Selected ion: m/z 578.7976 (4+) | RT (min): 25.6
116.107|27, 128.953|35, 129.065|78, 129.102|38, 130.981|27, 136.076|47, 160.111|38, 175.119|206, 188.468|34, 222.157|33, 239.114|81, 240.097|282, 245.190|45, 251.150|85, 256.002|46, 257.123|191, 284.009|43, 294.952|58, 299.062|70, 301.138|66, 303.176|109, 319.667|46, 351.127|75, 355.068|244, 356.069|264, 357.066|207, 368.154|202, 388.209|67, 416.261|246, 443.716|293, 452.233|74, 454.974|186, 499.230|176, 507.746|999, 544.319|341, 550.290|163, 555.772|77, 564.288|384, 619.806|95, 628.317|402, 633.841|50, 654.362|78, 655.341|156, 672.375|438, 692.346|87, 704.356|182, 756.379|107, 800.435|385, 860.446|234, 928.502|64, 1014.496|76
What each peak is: b8^2 (507.746); y5 (672.375); b10^2 (628.317); y6 (800.435); b9^2 (564.288); y4 (544.319); b7^2 (443.716); y3 (416.261); y1 (175.119); internal QQ (257.123); b8-NH3^2 (499.230); y2 (303.176); b12^2 (756.379); b10-NH3^2 (619.806); b11^2 (692.346); b2 (251.150); b9-NH3^2 (555.772); b3 (388.209); y7 (928.502)
First choice: LHHQNQQQIQQQQQQLQR at M+1, probability 0.90
Modifications: none | Formula: C95H155N37O31 | Monoisotopic mass: 2310.1690 Da | Explained intensity: 59% | Protein: Mediator of RNA polymerase II transcription subunit 15 (MED15, Q96RN5) | Position in protein: 223-240 | Order taken from the database: L1-H2, Q4-Q7

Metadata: Sample organism: Homo sapiens. Digestion protease: trypsin. Ions fragmented via HCD.